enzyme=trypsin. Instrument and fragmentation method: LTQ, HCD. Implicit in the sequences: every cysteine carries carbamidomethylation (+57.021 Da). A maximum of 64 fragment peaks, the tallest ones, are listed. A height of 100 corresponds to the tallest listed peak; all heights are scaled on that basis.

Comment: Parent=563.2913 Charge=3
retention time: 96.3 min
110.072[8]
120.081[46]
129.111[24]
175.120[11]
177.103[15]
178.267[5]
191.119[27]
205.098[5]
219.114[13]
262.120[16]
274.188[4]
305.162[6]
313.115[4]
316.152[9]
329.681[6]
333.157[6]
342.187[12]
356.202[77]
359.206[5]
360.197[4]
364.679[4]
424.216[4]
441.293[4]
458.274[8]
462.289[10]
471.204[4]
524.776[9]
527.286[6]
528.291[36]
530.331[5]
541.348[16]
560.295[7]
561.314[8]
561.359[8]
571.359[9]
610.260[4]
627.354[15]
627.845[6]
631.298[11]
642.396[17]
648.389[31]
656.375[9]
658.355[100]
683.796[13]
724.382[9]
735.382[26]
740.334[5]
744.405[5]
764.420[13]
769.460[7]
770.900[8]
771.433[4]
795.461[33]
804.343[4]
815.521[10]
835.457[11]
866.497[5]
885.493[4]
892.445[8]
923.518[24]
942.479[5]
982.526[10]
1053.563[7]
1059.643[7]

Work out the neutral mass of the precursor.
It is 1686.852 Da, since (m/z − 1.00728) × 3 gives that value.

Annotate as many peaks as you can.
175.120 [y1 +R], 528.291 [y4 +PQQ], 764.420 [y6 +HV], 835.457 [y7 +A], 982.526 [y8 +F], 1053.563 [y9 +A], 527.286 [y9++], 735.382 [y13++], 770.900 [y14++ +A], 219.114 [b2 +FA], 191.119 [a2], 110.072 [imm H], 120.081 [imm F]

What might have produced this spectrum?
FASESLAFAHVPQQR, probability 0.99

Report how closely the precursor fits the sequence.
The error is +2.5 ppm, given a calculated m/z of 563.2899.

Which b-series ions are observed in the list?
b2.

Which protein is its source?
beta-mannosidase (manB3, Q2K2Z5), residues 495 to 509.